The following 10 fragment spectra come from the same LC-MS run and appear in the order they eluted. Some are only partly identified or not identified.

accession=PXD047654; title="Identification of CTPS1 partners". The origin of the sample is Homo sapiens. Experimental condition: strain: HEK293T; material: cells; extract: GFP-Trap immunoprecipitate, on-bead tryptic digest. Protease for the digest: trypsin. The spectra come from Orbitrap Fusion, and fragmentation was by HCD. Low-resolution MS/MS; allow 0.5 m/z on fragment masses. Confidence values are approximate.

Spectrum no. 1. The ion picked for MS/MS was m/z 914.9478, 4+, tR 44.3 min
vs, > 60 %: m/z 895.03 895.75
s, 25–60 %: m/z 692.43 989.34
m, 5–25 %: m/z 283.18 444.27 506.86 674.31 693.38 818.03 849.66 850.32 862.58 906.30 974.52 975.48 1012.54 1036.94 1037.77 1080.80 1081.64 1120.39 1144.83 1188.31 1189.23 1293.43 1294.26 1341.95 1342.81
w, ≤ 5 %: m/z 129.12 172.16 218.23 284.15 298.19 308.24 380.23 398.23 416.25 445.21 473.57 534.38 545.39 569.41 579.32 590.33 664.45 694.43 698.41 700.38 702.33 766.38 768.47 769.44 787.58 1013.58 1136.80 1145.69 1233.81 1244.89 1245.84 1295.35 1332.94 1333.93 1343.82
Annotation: y1-H2O = 129.12; y2 = 218.23; b4-H2O = 398.23; b4 = 416.25; y4 = 444.27; y4 isotope = 445.21; y10 2+ = 506.86; y5 = 545.39; b5 = 579.32; b6 = 692.43; b6 isotope = 693.38; y7-H2O = 769.44; y7 = 787.58; y16 2+ = 849.66; y26 3+ = 895.03; b9 = 974.52; b9 isotope = 975.48; y29 3+ or b29-H2O 3+ = 989.34; y10 = 1012.54; y10 isotope = 1013.58; y20 2+ = 1037.77; y21 2+ = 1080.80; y25 2+ = 1293.43; y26 2+ = 1341.95
Candidate peptides:
1. TGKEYIPGQPPLSQSSDSSPTRN(+0.98)SEPAGLETPEAK (confidence 40%)
2. TGKEYIPGQPPLSQSSDSSPTRNSEPAGLETPEAK selected as M+1 (confidence 35%)
3. something else (confidence 25%)

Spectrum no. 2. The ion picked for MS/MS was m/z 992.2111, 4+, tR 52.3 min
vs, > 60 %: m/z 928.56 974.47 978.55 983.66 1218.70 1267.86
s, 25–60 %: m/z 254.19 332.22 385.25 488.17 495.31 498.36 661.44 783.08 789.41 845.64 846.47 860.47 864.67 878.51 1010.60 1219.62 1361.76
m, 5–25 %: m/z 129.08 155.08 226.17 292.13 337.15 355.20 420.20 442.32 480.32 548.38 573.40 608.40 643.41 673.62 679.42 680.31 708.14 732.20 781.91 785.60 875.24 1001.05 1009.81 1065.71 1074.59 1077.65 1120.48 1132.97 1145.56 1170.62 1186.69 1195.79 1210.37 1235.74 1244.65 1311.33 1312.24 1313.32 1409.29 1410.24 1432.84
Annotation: y1-H2O = 129.08; y4 = 488.17; y9 2+ = 548.38; b11 2+ = 573.40; b13 2+ = 673.62; b6 = 680.31; y22 3+ or y7 = 845.64; b8-H2O = 860.47; b8 = 878.51; b19 2+ = 974.47; y18 2+ = 1074.59; b11 = 1145.56; y22-H3PO4 2+ or y21 2+ = 1218.70; b12 = 1244.65; y22 2+ = 1267.86; y23 2+ = 1311.33; y24 2+ = 1361.76; b14 = 1432.84
Candidate peptides:
1. TPPRDLPTIPGVTSPSSDEPPM(+15.99)EAS(+79.97)QSHLRNSPEDK (confidence 30%)
2. TPPRDLPTIPGVTSPSSDEPPM(+15.99)EASQSHLRNS(+79.97)PEDK (confidence 30%)
3. TPPRDLPTIPGVTSPSSDEPPM(+15.99)EASQS(+79.97)HLRNSPEDK (confidence 20%)
4. something else (confidence 20%)

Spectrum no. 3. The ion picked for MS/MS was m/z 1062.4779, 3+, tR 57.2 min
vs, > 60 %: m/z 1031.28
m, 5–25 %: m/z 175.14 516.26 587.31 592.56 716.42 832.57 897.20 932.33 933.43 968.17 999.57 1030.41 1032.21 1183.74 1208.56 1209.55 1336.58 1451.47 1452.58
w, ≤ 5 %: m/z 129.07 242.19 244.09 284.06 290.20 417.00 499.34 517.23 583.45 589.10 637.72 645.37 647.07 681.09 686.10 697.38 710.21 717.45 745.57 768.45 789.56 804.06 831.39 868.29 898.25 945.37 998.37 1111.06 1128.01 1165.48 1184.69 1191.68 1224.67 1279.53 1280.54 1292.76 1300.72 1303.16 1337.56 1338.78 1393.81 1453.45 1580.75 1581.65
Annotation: y1 = 175.14; b2 = 242.19; y2 = 290.20; y4 = 516.26; y4 isotope = 517.23; b6-H3PO4 = 583.45; y5 = 587.31; y6 = 716.42; y6 isotope = 717.45; y7 = 831.39; y8 = 932.33; y8 isotope = 933.43; b11 = 1191.68; y10 = 1208.56; y10 isotope = 1209.55; y11 = 1279.53; y11 isotope = 1280.54; b12 = 1292.76; y13 = 1451.47; y13 isotope = 1452.58; y14 = 1580.75; y14 isotope = 1581.65
Candidate peptides:
1. KIKGSS(+79.97)PGIQDTLEAEDGAFETDEAPEDR (confidence 70%)
2. KIKGS(+79.97)SPGIQDTLEAEDGAFETDEAPEDR (confidence 20%)

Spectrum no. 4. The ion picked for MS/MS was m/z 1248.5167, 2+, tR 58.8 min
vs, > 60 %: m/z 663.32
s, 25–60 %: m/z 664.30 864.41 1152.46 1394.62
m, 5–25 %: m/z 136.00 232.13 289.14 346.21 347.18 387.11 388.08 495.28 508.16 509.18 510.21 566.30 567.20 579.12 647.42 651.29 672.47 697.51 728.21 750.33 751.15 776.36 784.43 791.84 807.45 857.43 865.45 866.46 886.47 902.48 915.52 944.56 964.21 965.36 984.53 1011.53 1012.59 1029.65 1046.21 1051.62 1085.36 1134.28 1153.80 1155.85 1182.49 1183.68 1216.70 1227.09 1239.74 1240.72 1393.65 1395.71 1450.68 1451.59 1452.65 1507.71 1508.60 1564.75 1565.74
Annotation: imm(Y) = 136.00; y2 = 232.13; y3 = 289.14; y4 = 346.21; y6 = 566.30; b6-H2O = 579.12; y7 = 663.32; y7 isotope = 664.30; y16 2+ = 697.51; y8 = 750.33; y8 isotope = 751.15; y9 = 807.45; y10 = 864.41; y10 isotope = 865.45; y11 = 1011.53; y11 isotope = 1012.59; y24-H2O 2+ = 1051.62; b12-H2O = 1085.36; b13-H2O or y13 = 1182.49; prec-H2O 2+ = 1239.74; y16 = 1393.65; y17 = 1450.68; y17 isotope = 1451.59; y18 = 1507.71; y18 isotope = 1508.60; y19 = 1564.75; y19 isotope = 1565.74
Candidate peptides:
1. GFGDGYN(+0.98)GYGGGPGGGNFGGSPGYGGGR (confidence 90%)
PTMs: deamidation on N7
Elemental formula: C108H142N32O38
Share of listed intensity explained: 57%
Cleavages seen: 13 of 27

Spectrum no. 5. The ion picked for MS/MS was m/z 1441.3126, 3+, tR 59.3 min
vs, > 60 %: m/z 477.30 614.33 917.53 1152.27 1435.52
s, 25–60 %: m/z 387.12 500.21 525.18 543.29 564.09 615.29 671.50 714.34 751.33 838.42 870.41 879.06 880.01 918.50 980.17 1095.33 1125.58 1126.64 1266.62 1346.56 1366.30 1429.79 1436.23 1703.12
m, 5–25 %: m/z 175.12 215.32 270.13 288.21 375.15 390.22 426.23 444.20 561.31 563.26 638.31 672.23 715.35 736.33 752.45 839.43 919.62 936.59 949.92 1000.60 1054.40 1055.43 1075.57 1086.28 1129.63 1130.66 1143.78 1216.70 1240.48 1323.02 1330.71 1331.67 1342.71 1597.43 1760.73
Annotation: y1 or b2 = 175.12; b3-H2O = 270.13; b3 = 288.21; b4 = 375.15; y3 = 390.22; b5-H2O = 444.20; y4 = 477.30; b6-H2O = 543.29; b6 = 561.31; y10 2+ = 563.26; y5 = 614.33; y5 isotope = 615.29; y12 2+ = 671.50; b14 2+ = 714.34; y6 = 751.33; y7 = 838.42; y16 2+ = 879.06; b9 = 917.53; b9 isotope = 918.50; y17 2+ = 936.59; y18 2+ = 980.17; y9 = 1054.40; y20 2+ = 1095.33; y10 = 1125.58; b11 = 1129.63; y21 2+ = 1152.27; b12 = 1216.70; y11 = 1240.48; y23 2+ = 1266.62; y24 2+ = 1323.02; b13 = 1330.71; b13 isotope = 1331.67; prec-H2O 3+ = 1435.52; y29 2+ = 1597.43; y31 2+ = 1703.12; y32 2+ = 1760.73
Candidate peptides:
1. SSISSVLKDPDSNPYSLLDN(+0.98)TESDQTADTDASESHHSTNR (confidence 55%)
2. SSISSVLKDPDSNPYSLLDNTESDQ(+0.98)TADTDASESHHSTNR (confidence 30%)
3. SSISSVLKDPDSNPYSLLDNTESDQTADTDASESHHSTNR selected as M+1 (confidence 5%)
4. something else (confidence 10%)

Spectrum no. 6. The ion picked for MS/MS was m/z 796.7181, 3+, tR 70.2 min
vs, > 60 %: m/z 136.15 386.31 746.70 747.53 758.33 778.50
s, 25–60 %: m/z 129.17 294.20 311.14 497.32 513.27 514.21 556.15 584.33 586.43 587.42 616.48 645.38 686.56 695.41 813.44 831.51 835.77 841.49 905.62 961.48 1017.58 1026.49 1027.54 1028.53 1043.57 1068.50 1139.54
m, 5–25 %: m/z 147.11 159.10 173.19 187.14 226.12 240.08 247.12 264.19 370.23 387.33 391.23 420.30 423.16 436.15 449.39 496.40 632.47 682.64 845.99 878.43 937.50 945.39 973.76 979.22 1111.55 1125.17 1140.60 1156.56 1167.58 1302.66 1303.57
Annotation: y1-H2O = 129.17; imm(Y) = 136.15; y1 = 147.11; a2 = 264.19; y4 = 386.31; y4 isotope = 387.33; b3 = 391.23; a4 = 420.30; y5-H2O = 496.40; b11-H2O 2+ = 513.27; y10 2+ = 616.48; y6 = 645.38; y7 = 758.33; y8 = 905.62; b17 2+ = 937.50; b11 = 1043.57; y9 = 1068.50; b12 = 1156.56
Candidate peptides:
1. QYVGAAHGMAGIYYM(+15.99)LMQPAAK selected as M+1 (confidence 90%)
PTMs: oxidation on M15
Elemental formula: C107H163N27O29S3
Share of listed intensity explained: 35%
Cleavages seen: 10 of 21

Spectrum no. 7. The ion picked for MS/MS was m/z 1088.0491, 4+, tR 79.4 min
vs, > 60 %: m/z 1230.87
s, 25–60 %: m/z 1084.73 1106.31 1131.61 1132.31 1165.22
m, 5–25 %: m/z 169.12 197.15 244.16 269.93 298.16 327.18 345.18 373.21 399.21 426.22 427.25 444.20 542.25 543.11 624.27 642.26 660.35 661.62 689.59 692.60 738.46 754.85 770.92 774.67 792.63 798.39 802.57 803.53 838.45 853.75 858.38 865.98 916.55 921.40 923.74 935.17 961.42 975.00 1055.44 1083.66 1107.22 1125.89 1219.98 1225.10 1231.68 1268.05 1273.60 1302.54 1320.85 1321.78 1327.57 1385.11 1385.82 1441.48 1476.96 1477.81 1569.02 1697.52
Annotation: b2 = 244.16; b3-H2O = 327.18; b3 = 345.18; b4-H2O = 426.22; b4 = 444.20; b6-H2O = 642.26; b6 = 660.35; b8-H2O = 838.45; y14 2+ = 853.75; y24 3+ = 923.74; y25 3+ = 961.42; prec-H2O 4+ = 1083.66; y19 2+ = 1106.31; y31 3+ = 1131.61; y32 3+ = 1165.22; y21 2+ = 1219.98; y35 3+ = 1273.60; y36 3+ = 1302.54; y23 2+ = 1320.85; y24 2+ = 1385.11; y25 2+ = 1441.48; y26 2+ = 1476.96; y28 2+ = 1569.02
Candidate peptides:
1. QDTVSEPVTPASLAALQSDVQPVGHDYVEEVRNDEGKVIR selected as M+1 (confidence 85%)
2. something else (confidence 15%)
PTMs: none
Elemental formula: C186H299N53O67
Share of listed intensity explained: 39%
Cleavages seen: 15 of 39

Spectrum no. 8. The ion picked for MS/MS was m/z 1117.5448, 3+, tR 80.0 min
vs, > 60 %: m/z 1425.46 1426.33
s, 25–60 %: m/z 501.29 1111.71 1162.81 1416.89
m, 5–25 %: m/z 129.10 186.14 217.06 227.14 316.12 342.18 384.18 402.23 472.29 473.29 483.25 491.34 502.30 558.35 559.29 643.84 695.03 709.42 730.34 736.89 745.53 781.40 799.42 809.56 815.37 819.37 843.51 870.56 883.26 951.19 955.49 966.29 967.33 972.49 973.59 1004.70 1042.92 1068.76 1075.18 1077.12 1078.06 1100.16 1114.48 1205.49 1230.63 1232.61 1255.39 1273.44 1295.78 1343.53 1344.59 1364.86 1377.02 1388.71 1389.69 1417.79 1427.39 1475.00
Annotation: y1-H2O = 129.10; b2 = 186.14; b4-H2O = 384.18; b4 = 402.23; a5 = 473.29; b5-H2O = 483.25; b5 = 501.29; b5 isotope = 502.30; b7-H2O = 709.42; b14 2+ = 736.89; b9 = 955.49; y8 = 967.33; b18-H2O 2+ = 972.49; y17 2+ = 1004.70; prec-H2O 3+ = 1111.71; y10 = 1205.49; b12 = 1230.63; y22 2+ = 1255.39; b13 = 1343.53; b25 2+ = 1364.86; y25-H2O 2+ = 1416.89; y25 2+ = 1425.46
Candidate peptides:
1. GKSEVPEDLAGFIELFQTPSHTKESMTN(+0.98)EK (confidence 15%)
2. GKSEVPEDLAGFIELFQ(+0.98)TPSHTKESMTNEK (confidence 10%)
3. GKSEVPEDLAGFIELFQTPSHTKESMTNEK selected as M+1 (confidence 5%)
4. something else (confidence 70%)

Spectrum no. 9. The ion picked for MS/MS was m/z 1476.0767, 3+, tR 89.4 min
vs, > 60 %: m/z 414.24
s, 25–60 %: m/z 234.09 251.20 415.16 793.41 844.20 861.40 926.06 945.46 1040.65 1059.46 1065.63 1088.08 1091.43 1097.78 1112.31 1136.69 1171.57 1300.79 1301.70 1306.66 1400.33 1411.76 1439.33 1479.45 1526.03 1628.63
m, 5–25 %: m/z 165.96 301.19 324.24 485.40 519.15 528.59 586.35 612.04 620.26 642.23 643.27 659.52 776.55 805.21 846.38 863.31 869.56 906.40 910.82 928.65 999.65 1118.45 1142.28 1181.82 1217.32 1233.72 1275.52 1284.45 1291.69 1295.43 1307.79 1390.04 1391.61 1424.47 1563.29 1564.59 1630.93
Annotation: b2 = 251.20; b3 = 414.24; b3 isotope = 415.16; b10 2+ = 586.35; b5 = 642.23; y6 = 793.41; b15 2+ = 861.40; b8 = 945.46; b29 3+ or b9-H2O = 1040.65; b10 = 1171.57; b22-H2O 2+ = 1217.32; b11 or y36 3+ = 1300.79; y11 = 1306.66; y11 isotope = 1307.79; y27 2+ = 1479.45; y29 2+ = 1563.29; y14 = 1630.93
Candidate peptides:
1. IHYLDTTTLIEPAPRYPSPPMGSVSAPNLPTAEDNLEYVR selected as M+1 (confidence 90%)
PTMs: none
Elemental formula: C198H306N50O63S
Share of listed intensity explained: 34%
Cleavages seen: 11 of 39

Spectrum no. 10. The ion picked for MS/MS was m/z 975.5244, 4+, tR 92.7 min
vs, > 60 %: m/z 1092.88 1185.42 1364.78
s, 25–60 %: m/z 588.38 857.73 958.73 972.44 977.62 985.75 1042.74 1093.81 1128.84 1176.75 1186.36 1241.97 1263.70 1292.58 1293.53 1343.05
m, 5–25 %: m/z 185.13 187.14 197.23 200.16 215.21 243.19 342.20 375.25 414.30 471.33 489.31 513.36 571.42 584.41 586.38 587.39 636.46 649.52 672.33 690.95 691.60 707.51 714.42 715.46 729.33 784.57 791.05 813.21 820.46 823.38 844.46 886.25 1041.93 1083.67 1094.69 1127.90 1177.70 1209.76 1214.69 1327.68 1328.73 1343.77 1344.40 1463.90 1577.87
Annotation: a2 = 187.14; b2-H2O = 197.23; b2 = 215.21; b4 = 414.30; b5 = 513.36; b6 = 584.41; y5-H2O = 586.38; y12 2+ = 672.33; y6-H2O = 714.42; y19 3+ = 729.33; b8 = 784.57; y21 3+ = 791.05; b10 = 972.44; y18 2+ = 1042.74; y10-H2O or b11-H2O = 1083.67; y19 2+ or b21 2+ = 1092.88; y20 2+ = 1128.84; y21-H2O 2+ = 1176.75; y21 2+ = 1185.42; y11 or b12 = 1214.69; y22 2+ = 1241.97; y23 2+ = 1292.58; b25 2+ or y24 2+ = 1343.05; y12 = 1343.77; b28 2+ = 1463.90
Candidate peptides:
1. LTAQVASLTSELTTLNATIQQQDQELAGLKQQ(+0.98)AKEK (confidence 45%)
2. LTAQVASLTSELTTLNATIQQQDQELAGLKQ(+0.98)QAKEK (confidence 25%)
3. LTAQVASLTSELTTLNATIQQQDQELAGLKQQAKEK selected as M+1 (confidence 5%)
4. something else (confidence 25%)